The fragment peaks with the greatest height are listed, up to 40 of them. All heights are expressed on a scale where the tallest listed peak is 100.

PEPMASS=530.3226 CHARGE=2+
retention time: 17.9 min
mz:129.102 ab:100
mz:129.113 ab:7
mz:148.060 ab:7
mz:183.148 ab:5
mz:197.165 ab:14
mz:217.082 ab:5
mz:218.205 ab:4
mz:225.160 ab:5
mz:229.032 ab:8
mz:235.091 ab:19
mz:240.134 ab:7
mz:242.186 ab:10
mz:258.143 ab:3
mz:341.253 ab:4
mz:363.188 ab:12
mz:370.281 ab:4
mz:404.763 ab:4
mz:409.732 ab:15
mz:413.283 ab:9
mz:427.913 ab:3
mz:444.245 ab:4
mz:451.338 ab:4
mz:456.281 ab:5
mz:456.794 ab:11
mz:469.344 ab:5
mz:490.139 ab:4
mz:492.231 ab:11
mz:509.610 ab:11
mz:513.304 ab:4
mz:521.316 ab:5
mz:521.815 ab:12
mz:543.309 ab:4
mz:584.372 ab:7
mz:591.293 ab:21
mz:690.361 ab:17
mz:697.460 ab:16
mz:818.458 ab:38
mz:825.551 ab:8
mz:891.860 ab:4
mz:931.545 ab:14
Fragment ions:
148.060 y1 +E
235.091 y2 +S
363.188 y3 +K
492.231 y4 +E
591.293 y5 +V
690.361 y6 +V
818.458 y7 +K
409.732 y7++
931.545 y8 +I
242.186 b2 +KI
370.281 b3 +K
469.344 b4 +V
697.460 b6 +VE
825.551 b7 +K
413.283 b7++
456.794 b8++ +S
217.082 y2-H2O
225.160 b2-NH3
451.338 b4-H2O
404.763 b7-NH3++
521.316 precursor-H2O++
521.815 precursor-NH3++
240.134 int EK-H2O
258.143 int EK
341.253 int IKV
444.245 int VEKS
456.281 int KVVE
Rank 1: KIKVVEKSE (0.99)
Mods: none | Formula: C47H86N12O15 | Calculated mass: 1058.6336 Da | Bonds covered: 8 of 8 | Protein: Neurofilament heavy polypeptide (NEFH, P12036) | Observed mass: 1058.631 Da

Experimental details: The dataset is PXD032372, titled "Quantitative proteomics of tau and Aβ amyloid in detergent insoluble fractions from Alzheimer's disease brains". Biological source: Homo sapiens. Recorded for this sample: material: frontal cortex; clinical group: Alzheimer's disease. Enzyme: Lys-N. The spectra come from Orbitrap Eclipse, and fragmentation was by HCD.